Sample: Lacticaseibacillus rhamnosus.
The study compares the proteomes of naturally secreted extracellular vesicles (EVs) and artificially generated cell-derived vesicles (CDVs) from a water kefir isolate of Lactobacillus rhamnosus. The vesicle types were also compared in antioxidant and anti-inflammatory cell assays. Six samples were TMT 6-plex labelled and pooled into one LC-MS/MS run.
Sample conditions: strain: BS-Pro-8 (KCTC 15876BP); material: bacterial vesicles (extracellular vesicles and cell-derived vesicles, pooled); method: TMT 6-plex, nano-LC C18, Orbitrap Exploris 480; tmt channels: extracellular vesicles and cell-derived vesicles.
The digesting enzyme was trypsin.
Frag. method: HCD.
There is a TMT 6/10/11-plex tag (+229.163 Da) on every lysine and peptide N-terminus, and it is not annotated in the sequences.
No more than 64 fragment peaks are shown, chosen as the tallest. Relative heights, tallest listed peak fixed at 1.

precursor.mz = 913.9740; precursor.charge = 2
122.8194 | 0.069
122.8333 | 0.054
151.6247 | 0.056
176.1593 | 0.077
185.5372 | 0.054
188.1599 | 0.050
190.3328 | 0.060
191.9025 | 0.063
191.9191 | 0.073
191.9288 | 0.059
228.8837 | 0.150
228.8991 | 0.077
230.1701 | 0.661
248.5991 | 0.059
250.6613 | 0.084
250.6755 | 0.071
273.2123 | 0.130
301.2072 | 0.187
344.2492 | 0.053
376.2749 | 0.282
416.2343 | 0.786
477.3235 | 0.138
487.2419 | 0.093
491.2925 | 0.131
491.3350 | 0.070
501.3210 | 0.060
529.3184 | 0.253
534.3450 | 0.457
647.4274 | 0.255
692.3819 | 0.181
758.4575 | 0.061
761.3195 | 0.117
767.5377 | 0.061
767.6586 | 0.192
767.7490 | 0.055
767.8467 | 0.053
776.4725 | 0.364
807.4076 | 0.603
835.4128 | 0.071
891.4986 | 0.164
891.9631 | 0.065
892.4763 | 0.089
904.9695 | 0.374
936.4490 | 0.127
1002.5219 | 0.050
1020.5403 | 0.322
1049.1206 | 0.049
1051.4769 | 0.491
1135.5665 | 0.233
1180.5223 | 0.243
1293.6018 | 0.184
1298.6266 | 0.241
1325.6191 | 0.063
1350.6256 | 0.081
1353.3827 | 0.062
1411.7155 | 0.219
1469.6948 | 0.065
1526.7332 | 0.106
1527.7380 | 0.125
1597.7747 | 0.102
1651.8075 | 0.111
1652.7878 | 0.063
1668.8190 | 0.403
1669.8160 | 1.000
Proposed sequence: ADLYDEDELGTK 0.99
Calculated monoisotopic mass: 1825.9351 Da
Share of listed intensity explained: 65%
Backbone bonds with an ion: 11 of 11
Protein: Elongation factor G (fusA, A0AAX0JZ08)
Taxon: Lacticaseibacillus rhamnosus
Observed mass: 1825.933 Da
Stretches of unproven order: none
What each peak is:
| m/z | ion |
|---|---|
| 376.2749 | y1 |
| 477.3235 | y2 |
| 534.3450 | y3 |
| 647.4274 | y4 |
| 776.4725 | y5 |
| 891.4986 | y6 |
| 1020.5403 | y7 |
| 1135.5665 | y8 |
| 1298.6266 | y9 |
| 1411.7155 | y10 |
| 1526.7332 | y11 |
| 301.2072 | b1 |
| 416.2343 | b2 |
| 529.3184 | b3 |
| 692.3819 | b4 |
| 807.4076 | b5 |
| 936.4490 | b6 |
| 1051.4769 | b7 |
| 1180.5223 | b8 |
| 1293.6018 | b9 |
| 1350.6256 | b10 |
| 758.4575 | y5-H2O |
| 1002.5219 | y7-H2O |
| 273.2123 | a1 |
| 501.3210 | a3 |
| 904.9695 | p-H2O²⁺ |
| 230.1701 | intact tag |
| 1527.7380 | y11 13C |